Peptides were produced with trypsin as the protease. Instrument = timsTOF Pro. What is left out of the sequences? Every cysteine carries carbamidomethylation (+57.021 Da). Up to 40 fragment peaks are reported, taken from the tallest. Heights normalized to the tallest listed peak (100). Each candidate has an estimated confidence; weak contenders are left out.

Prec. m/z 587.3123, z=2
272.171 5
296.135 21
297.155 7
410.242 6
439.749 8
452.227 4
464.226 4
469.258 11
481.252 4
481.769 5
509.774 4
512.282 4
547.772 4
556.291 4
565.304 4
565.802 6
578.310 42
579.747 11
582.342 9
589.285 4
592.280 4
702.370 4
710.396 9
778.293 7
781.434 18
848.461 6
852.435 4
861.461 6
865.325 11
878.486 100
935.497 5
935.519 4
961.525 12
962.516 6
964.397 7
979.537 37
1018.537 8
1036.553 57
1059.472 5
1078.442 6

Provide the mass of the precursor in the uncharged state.
Neutral mass: 1172.610 Da; formula: (m/z − 1.00728) × 2.

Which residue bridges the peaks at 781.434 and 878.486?
The match is proline (P): gap 97.052, residue mass 97.053.

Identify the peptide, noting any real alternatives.
HGTPAQIFFR 0.99

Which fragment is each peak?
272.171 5 n/a
296.135 21 b3
297.155 7 internal-PAQ
410.242 6 internal-PAQI
439.749 8 y7(2+)
452.227 4 y3-NH3
464.226 4 b5
469.258 11 y3
481.252 4 n/a
481.769 5 n/a
509.774 4 y9-H2O(2+)
512.282 4 n/a
547.772 4 n/a
556.291 4 n/a
565.304 4 y4-NH3
565.802 6 n/a
578.310 42 parent-H2O(2+)
579.747 11 n/a
582.342 9 y4
589.285 4 n/a
592.280 4 b6
702.370 4 n/a
710.396 9 y5
778.293 7 n/a
781.434 18 y6
848.461 6 n/a
852.435 4 b8
861.461 6 y7-NH3
865.325 11 n/a
878.486 100 y7
935.497 5 n/a
935.519 4 n/a
961.525 12 y8-H2O
962.516 6 y8-NH3
964.397 7 n/a
979.537 37 y8
1018.537 8 y9-H2O
1036.553 57 y9
1059.472 5 n/a
1078.442 6 n/a

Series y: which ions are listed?
y3, y4, y5, y6, y7, y8 and y9.